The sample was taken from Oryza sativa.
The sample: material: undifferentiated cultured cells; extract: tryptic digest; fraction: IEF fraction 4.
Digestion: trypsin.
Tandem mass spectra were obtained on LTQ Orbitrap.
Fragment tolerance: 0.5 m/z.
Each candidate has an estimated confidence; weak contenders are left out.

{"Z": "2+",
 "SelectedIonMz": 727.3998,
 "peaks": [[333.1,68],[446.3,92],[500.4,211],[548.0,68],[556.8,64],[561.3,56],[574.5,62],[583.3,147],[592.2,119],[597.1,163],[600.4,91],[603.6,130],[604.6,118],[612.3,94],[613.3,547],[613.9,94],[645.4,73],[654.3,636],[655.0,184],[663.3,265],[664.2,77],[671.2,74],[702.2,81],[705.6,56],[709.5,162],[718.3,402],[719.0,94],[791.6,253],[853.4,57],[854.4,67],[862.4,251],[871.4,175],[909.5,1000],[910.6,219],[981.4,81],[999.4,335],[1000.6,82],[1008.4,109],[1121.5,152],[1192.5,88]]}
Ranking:
  IDLIHAAHHLADK: high, 99%
Modifications: none; Formula: C65H104N20O18; Calculated monoisotopic mass: 1452.7837 Da; Precursor error: +0.9 ppm; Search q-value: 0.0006; Precursor neutral mass: 1452.785 Da
Fragment annotation:
333.1,y3
446.3,y4
500.4,y9 2+
548.0,y10-H2O 2+
556.8,y10 2+
561.3,b10 2+
574.5,b5-H2O
583.3,y5
592.2,b5
613.3,y11 2+
645.4,b6-H2O
654.3,b12 2+
663.3,b6
664.2,b6 M+1
718.3,prec-H2O 2+
791.6,y7
853.4,b8-H2O
854.4,b8-NH3
862.4,y8
871.4,b8
981.4,y9-H2O
999.4,y9
1000.6,y9 M+1
1008.4,b9
1121.5,b10
1192.5,b11